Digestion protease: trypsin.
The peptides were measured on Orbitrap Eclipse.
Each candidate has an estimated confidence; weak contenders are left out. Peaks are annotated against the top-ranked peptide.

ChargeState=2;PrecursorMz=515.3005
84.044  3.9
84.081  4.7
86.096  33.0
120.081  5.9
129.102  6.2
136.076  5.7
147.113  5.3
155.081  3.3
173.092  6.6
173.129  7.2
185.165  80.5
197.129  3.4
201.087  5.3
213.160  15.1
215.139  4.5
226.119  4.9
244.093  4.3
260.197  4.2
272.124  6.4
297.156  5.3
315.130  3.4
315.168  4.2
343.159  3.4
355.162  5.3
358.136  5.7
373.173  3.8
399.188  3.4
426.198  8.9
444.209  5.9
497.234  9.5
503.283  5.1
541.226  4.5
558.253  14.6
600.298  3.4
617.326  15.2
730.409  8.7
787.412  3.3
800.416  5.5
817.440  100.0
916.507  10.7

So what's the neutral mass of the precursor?
1028.586 Da. Working: subtract the proton mass 1.00728 from the m/z, then multiply by 2.

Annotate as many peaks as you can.
mz,ion
147.113,y1
260.197,y2
503.283,y4
617.326,y5
730.409,y6
817.440,y7
916.507,y8
213.160,b2
129.102,y1-H2O
600.298,y5-NH3
800.416,y7-NH3
185.165,a2
244.093,internal NE
297.156,internal SLN-H2O
315.168,internal SLN
358.136,internal NNE
84.044,Imm-E-H2O
84.081,Imm-K-NH3
86.096,Imm-L/I

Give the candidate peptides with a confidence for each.
1. LVSLNNEIK: 0.99

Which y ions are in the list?
y1, y2, y4, y5, y6, y7 and y8.